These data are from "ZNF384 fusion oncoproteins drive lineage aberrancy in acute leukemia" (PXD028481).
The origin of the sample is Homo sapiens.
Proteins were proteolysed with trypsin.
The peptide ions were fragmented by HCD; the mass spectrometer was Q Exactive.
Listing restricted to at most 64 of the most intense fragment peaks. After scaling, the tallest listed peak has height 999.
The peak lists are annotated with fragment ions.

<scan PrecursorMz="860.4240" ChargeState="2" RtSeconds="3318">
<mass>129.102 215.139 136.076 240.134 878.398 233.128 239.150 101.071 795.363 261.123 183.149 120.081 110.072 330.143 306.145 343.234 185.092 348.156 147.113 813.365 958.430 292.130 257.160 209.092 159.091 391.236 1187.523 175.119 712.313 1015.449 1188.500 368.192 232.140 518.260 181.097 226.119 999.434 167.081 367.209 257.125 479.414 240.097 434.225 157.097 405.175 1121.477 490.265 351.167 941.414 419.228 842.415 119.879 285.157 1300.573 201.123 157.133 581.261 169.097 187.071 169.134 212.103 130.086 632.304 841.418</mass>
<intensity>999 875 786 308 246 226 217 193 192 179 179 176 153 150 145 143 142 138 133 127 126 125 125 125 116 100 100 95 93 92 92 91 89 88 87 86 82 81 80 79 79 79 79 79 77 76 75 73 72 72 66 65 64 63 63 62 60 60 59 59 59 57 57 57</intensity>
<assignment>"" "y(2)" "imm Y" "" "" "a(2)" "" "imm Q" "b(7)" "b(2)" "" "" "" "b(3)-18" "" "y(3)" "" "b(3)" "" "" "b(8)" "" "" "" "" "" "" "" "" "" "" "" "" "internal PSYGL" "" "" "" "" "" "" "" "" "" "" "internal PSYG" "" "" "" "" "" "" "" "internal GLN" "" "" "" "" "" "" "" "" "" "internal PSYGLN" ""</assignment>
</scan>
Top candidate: YPSYGLNYYQQKPV, 98%
Modifications: none
Molecular formula: C82H114N18O23
Calculated monoisotopic mass: 1718.8304 Da
Precursor error: +1.8 ppm
Share of listed intensity explained: 36%
Source protein: Kappa-casein (CSN3, P02668)
Organism: Bos taurus
Cleavage: one end was not made by the enzyme